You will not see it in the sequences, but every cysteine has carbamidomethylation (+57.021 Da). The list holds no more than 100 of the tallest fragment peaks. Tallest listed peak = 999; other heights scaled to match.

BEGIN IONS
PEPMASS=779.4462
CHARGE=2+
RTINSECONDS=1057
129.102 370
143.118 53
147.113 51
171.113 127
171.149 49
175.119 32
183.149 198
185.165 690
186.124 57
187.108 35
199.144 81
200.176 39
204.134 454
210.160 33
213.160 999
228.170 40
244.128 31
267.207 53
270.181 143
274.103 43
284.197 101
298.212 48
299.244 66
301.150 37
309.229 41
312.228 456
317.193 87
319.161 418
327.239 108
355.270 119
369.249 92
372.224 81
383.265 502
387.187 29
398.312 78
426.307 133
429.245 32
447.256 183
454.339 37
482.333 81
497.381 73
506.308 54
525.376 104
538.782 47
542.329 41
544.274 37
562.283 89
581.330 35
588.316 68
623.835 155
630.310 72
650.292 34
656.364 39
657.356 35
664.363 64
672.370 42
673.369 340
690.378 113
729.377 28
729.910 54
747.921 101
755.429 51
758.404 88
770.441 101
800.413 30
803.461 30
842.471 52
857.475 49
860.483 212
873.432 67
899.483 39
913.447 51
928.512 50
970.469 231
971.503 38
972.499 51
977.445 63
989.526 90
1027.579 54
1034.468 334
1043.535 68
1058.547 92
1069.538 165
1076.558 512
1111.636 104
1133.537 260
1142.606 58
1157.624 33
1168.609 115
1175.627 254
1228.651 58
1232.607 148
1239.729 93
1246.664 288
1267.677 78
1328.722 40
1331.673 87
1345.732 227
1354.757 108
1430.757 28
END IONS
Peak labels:
129.102 → y1-H2O
143.118 → VA-CO internal
147.113 → y1
171.113 → VA internal
185.165 → a2
186.124 → y2-H2O
187.108 → y2-NH3
204.134 → y2
213.160 → b2
244.128 → KD internal
270.181 → VAV internal
274.103 → SEG internal
284.197 → IVA internal
301.150 → y3-H2O
312.228 → b3
319.161 → y3
355.270 → a4
372.224 → KDK internal
383.265 → b4
387.187 → AVSE internal
429.245 → y4-H2O
447.256 → y4
454.339 → a5
482.333 → b5
538.782 → y10++
544.274 → y5-H2O
562.283 → y5
588.316 → y11++
623.835 → y12++
664.363 → y13-H2O++
672.370 → y6-H2O
673.369 → y13++
690.378 → y6
729.910 → y14++
755.429 → b8
770.441 → prec-H2O++
803.461 → y7
842.471 → y8-H2O
860.483 → y8
972.499 → y9-NH3
989.526 → y9
1058.547 → y10-H2O
1076.558 → y10
1111.636 → b11
1157.624 → y11-H2O
1175.627 → y11
1228.651 → y12-H2O
1239.729 → b12
1246.664 → y12
1345.732 → y13
1354.757 → b13
Candidates:
* VIVAVSEGIKDKN[+0.9840]GK, confident, 99%
Modified residues: deamidation on N13; Elemental formula: C68H120N18O23; Precursor error: +0.3 ppm; Matched intensity: 68%; Bond coverage: 14 of 14; Source protein: Pyrophosphate--fructose 6-phosphate 1-phosphotransferase (pfp, A3DCA6); Protein's organism: Acetivibrio thermocellus; Order not fixed by the main ion series: none

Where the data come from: Enzyme used for proteolysis: trypsin. The instrument in this experiment was Q Exactive; ions were fragmented by HCD.